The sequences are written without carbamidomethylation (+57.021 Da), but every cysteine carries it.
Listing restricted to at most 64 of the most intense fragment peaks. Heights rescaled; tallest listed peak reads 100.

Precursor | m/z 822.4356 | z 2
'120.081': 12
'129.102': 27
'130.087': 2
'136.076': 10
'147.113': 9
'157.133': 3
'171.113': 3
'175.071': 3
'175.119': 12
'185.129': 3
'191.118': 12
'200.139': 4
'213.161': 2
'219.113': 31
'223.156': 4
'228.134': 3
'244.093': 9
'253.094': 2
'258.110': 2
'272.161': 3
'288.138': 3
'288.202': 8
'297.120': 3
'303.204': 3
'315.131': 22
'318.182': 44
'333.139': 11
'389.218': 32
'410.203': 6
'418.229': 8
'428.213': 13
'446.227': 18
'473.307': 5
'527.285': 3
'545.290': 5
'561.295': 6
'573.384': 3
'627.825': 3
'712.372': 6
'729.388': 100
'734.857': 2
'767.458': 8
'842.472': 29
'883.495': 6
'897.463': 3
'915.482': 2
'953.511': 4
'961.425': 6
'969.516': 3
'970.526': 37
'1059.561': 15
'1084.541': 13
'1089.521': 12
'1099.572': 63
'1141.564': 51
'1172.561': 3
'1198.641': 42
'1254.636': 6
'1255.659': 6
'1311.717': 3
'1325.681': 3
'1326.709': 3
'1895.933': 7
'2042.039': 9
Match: SSSALVEQLPAGSELR
Confidence: 0.99
Molecular formula: C69H118N20O26
Monoisotopic mass: 1642.8526 Da
Error: +2.5 ppm
Matched intensity: 52%
Cleavages seen: 10 of 15
From protein: O-methyltransferase domain-containing protein (NEMVEDRAFT_v1g164601, A7RZQ4)
Protein positions: 47-62
Species: Nematostella vectensis
Observed mass: 1642.857 Da
Order not fixed by the main ion series: S3-A4, P10-A11, G12-E14
Fragment assignments: 175.119 = y(1), 288.202 = y(2), 561.295 = y(5), 729.388 = y(7), 842.472 = y(8), 970.526 = y(9), 1099.572 = y(10), 1198.641 = y(11), 1311.717 = y(12), 175.071 = b(2), 333.139 = b(4), 446.227 = b(5), 545.290 = b(6), 915.482 = b(9), 953.511 = y(9)-NH3, 244.093 = b(3)-H2O, 315.131 = b(4)-H2O, 428.213 = b(5)-H2O, 527.285 = b(6)-H2O, 897.463 = b(9)-H2O, 418.229 = a(5), 157.133 = internal AL-CO, 185.129 = internal AL, 213.161 = internal LV, 258.110 = internal EQ, 272.161 = internal SAL

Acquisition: Source organism: Nematostella vectensis. Protease used: trypsin. The measurements were made on Q Exactive. The peak lists were processed by MaxQuant, which moves fragments of known charge to their 1+ m/z.